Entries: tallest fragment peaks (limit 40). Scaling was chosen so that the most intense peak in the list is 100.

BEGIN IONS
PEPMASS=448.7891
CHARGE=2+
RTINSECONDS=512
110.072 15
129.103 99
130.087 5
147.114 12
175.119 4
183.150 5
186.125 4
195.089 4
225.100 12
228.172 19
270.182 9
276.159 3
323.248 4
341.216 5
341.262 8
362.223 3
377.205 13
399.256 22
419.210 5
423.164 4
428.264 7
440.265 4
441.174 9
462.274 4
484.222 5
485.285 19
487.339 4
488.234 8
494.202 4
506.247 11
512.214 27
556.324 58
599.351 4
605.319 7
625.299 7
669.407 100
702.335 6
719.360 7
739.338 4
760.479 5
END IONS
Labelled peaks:
175.119  y1 +R
428.264  y4 +PGV
485.285  y5 +G
556.324  y6 +A
669.407  y7 +I
399.256  y8++ +K
228.172  b2 +VK
323.248  b3-H2O
Peptide call: VKIAGPGVR
Est. probability: 99%
Elemental formula: C40H73N13O10 | Matched intensity: 42% | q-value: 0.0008 | Stretches of unproven order: P6-V8
Likely also present: SHSEALNVETEK/3 at m/z 448.56, with y1 147.114, b2 225.100, y2 276.159, y3 377.205, b4 441.174, y4 506.247, b5 512.214, y5 605.319, b6 625.299, y6 719.360, b7 739.338

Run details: Source species: Acididesulfobacillus acetoxydans. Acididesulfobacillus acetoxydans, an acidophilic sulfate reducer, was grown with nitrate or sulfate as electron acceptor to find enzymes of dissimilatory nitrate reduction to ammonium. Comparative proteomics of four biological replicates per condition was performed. Digestion: trypsin. The measurements used Orbitrap Exploris 480 as the mass spectrometer and HCD for fragmentation.